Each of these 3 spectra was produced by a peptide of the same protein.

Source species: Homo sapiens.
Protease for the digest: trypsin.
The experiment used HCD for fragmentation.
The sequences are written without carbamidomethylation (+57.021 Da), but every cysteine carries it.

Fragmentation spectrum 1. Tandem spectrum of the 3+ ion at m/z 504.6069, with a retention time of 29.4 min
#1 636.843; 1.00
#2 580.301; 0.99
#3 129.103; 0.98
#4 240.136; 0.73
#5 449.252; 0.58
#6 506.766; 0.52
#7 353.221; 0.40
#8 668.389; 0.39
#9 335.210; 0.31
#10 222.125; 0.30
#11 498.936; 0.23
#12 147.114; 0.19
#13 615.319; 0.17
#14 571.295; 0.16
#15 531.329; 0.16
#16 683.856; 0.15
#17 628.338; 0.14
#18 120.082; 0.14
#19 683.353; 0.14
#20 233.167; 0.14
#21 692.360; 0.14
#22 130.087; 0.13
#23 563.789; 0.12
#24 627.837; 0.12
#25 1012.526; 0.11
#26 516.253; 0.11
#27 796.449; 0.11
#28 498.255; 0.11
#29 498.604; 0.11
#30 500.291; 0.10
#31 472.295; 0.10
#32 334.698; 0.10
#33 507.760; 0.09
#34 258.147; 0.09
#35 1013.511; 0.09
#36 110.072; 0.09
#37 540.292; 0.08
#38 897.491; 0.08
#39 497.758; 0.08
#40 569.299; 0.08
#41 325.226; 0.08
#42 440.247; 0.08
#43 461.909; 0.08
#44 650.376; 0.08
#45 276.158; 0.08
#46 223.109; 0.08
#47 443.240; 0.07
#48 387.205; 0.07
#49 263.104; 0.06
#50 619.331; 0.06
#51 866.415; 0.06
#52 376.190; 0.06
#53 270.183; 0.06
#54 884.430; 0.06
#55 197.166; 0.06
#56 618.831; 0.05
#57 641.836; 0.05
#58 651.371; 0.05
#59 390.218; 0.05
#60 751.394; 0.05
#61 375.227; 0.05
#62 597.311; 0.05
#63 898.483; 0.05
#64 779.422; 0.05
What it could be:
1. (-17.03)-QKLFDTQHRVEK [almost certain]
Peak annotations:
110.072 → H immonium
120.082 → F immonium
129.103 → y1-H2O
130.087 → y1-NH3
147.114 → y1
222.125 → b2-H2O
223.109 → b2-NH3
240.136 → b2
258.147 → y2-H2O
263.104 → int. FD
276.158 → y2
325.226 → a3
334.698 → y5²⁺
335.210 → b3-H2O
353.221 → b3
375.227 → y3
376.190 → int. LFD
387.205 → y9³⁺
390.218 → y6-NH3²⁺
440.247 → y7-H2O²⁺
449.252 → y7²⁺
472.295 → a4
497.758 → y8-H2O²⁺
498.255 → y8-NH3²⁺
498.604 → prec-H2O³⁺
498.936 → prec-NH3³⁺
500.291 → b4
506.766 → y8²⁺
531.329 → y4
569.299 → b9²⁺
571.295 → y9-H2O²⁺
580.301 → y9²⁺
597.311 → b5-H2O
615.319 → b5
618.831 → b10²⁺
619.331 → b10²⁺ iso1
627.837 → y10-H2O²⁺
628.338 → y10-H2O²⁺ iso1
636.843 → y10²⁺
650.376 → y5-H2O
668.389 → y5
683.353 → b11²⁺
683.856 → b11²⁺ iso1
779.422 → y6-NH3
796.449 → y6
897.491 → y7
1012.526 → y8

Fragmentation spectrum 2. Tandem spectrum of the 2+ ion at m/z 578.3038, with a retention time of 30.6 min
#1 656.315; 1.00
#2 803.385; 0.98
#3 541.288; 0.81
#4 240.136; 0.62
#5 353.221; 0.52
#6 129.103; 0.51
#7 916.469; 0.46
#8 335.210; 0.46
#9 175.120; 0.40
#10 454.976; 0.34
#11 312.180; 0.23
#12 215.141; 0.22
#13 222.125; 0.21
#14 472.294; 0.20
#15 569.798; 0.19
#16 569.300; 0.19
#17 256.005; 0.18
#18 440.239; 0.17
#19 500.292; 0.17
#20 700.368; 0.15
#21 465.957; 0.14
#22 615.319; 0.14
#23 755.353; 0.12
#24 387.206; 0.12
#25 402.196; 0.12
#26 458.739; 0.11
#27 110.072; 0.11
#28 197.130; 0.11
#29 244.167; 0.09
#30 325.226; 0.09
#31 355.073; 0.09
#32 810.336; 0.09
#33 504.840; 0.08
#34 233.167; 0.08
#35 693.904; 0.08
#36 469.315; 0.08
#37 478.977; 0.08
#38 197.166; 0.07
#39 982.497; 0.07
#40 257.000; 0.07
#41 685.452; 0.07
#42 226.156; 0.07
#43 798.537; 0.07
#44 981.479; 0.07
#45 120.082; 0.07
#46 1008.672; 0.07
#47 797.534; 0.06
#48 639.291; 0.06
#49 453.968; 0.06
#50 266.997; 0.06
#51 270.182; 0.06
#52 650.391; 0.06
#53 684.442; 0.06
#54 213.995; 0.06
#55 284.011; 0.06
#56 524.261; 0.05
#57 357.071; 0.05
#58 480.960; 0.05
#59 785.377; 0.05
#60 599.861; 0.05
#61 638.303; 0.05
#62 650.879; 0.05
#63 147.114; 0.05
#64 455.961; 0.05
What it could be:
1. (-17.03)-QKLFDTQHR [almost certain]
Peak annotations:
110.072 → H immonium
120.082 → F immonium
175.120 → y1
222.125 → b2-H2O
240.136 → b2
312.180 → y2
325.226 → a3
335.210 → b3-H2O
353.221 → b3
402.196 → y6²⁺
440.239 → y3
458.739 → y7²⁺
472.294 → a4
500.292 → b4
524.261 → y4-NH3
541.288 → y4
569.300 → prec-H2O²⁺
569.798 → prec-H2O²⁺ iso1
615.319 → b5
638.303 → y5-H2O
639.291 → y5-NH3
656.315 → y5
785.377 → y6-H2O
803.385 → y6
916.469 → y7
981.479 → b8

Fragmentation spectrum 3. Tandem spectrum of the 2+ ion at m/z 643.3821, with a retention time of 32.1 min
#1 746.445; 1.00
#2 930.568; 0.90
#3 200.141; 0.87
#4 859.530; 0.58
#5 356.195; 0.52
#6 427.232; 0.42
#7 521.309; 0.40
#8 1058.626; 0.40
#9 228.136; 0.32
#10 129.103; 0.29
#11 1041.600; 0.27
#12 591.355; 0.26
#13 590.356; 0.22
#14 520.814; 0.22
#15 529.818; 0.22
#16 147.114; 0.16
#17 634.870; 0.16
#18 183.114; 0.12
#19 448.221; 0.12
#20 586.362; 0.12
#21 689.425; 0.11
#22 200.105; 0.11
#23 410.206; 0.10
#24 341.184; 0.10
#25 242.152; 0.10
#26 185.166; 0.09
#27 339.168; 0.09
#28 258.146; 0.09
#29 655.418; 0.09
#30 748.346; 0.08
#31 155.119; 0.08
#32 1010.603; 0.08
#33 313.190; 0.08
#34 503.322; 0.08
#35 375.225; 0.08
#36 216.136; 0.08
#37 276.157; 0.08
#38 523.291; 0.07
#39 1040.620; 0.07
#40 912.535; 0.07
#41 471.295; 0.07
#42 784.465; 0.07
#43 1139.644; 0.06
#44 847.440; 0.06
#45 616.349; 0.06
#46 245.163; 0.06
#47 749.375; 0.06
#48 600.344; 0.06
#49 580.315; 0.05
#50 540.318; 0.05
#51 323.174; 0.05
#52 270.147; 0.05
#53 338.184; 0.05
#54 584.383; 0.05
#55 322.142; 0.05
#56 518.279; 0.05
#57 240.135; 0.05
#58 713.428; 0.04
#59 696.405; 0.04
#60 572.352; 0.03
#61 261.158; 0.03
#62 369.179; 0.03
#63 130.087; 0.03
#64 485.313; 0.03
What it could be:
1. NLQALGVSKVEK [almost certain]
Peak annotations:
129.103 → y1-H2O
130.087 → y1-NH3
147.114 → y1
200.105 → int. QA
200.141 → a2
216.136 → int. SK
228.136 → b2
242.152 → int. LQ
258.146 → y2-H2O
276.157 → y2
313.190 → int. LQA
338.184 → b3-H2O
339.168 → b3-NH3
356.195 → b3
375.225 → y3
410.206 → b4-NH3
427.232 → b4
485.313 → y4-H2O
503.322 → y4
520.814 → y10-H2O²⁺
521.309 → y10-NH3²⁺
523.291 → b5-NH3
529.818 → y10²⁺
540.318 → b5
580.315 → b6-NH3
586.362 → y11²⁺
590.356 → y5
634.870 → prec-NH3²⁺
689.425 → y6
696.405 → b7
746.445 → y7
859.530 → y8
930.568 → y9
1010.603 → b10
1040.620 → y10-H2O
1041.600 → y10-NH3
1058.626 → y10
1139.644 → b11

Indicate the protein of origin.
tRNA wybutosine-synthesizing protein 2 homolog (TRMT12, Q53H54).

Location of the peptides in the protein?
QKLFDTQHR (40-48), QKLFDTQHRVEK (40-51), NLQALGVSKVEK (346-357).

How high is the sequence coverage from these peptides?
24/448 residues (5%).